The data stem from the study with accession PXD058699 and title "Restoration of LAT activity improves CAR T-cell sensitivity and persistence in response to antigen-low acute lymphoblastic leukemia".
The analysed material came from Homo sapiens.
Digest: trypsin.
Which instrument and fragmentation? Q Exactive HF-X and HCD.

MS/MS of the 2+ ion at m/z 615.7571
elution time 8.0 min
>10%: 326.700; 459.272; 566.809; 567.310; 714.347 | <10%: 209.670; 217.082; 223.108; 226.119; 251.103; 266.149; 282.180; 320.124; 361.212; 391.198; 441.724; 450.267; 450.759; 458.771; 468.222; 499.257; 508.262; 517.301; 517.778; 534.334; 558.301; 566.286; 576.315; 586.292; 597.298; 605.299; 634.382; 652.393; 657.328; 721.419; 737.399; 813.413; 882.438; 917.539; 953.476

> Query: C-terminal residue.
Arginine, i.e. R.

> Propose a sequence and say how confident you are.
SYS(+79.97)VGASGSSSR(+6.02)
Match probability: 98%

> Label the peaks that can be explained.
mz,ion
714.347,y8+
320.124,b3-H3PO4+
223.108,a2+
586.292,y6+
882.438,y10-H3PO4+
657.328,y7+
813.413,y9+
499.257,y5+
251.103,b2+
441.724,y10-H3PO4++

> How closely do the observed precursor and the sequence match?
Calculation gives m/z 615.7583, hence an error of -2.0 ppm.

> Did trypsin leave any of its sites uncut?
None present.

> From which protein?
Cleavage and polyadenylation specificity factor subunit 7 (CPSF7, Q8N684), residues 407 to 418.